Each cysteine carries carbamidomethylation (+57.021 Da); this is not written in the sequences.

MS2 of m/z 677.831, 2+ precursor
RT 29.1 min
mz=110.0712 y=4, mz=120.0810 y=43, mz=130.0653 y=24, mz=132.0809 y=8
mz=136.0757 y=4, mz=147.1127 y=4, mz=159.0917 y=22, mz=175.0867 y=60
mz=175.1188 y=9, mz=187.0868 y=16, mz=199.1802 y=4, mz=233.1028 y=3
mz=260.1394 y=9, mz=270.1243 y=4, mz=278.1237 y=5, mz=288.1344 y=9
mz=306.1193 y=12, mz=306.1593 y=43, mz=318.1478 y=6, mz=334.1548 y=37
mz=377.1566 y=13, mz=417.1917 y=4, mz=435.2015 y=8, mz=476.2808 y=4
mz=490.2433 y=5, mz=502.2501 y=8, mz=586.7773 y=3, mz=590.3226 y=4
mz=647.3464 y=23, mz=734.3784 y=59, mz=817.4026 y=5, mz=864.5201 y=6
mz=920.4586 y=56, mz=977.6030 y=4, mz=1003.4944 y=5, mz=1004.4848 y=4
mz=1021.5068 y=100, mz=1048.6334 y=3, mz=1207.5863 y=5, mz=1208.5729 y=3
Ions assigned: 175.1188 -> y1, 476.2808 -> y4, 590.3226 -> y5, 647.3464 -> y6, 734.3784 -> y7, 920.4586 -> y8, 1021.5068 -> y9, 1207.5863 -> y10, 334.1548 -> b2, 435.2015 -> b3, 1003.4944 -> y9-18, 1004.4848 -> y9-17, 502.2501 -> y9-18^2+, 417.1917 -> b3-18, 306.1593 -> a2, 260.1394 -> int WT-28, 270.1243 -> int WT-18, 288.1344 -> int WT, 120.0810 -> immonium F, 159.0917 -> immonium W
Peptide call: FWTWSGNSLTR (confidence 99%)
Elemental formula: C63H87N17O17
Theoretical neutral mass: 1353.6466 Da
Explained intensity: 70%
Cleavages seen: 8 of 10
From protein: Echinoderm microtubule-associated protein-like 4 (EML4, Q9HC35)
Position in protein: 435-445
Protein's organism: Homo sapiens
Measured neutral mass: 1353.647 Da

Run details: Species: Homo sapiens. Deep proteome profiling of two hepatocellular carcinoma cell lines, Hep3B and MHCC97H, for the Chinese Human Proteome Project covering chromosomes 1, 8 and 20. Each cell line lysate was digested and separated into 24 fractions, and each was analysed in two technical replicates. For these spectra the fragmentation method was HCD.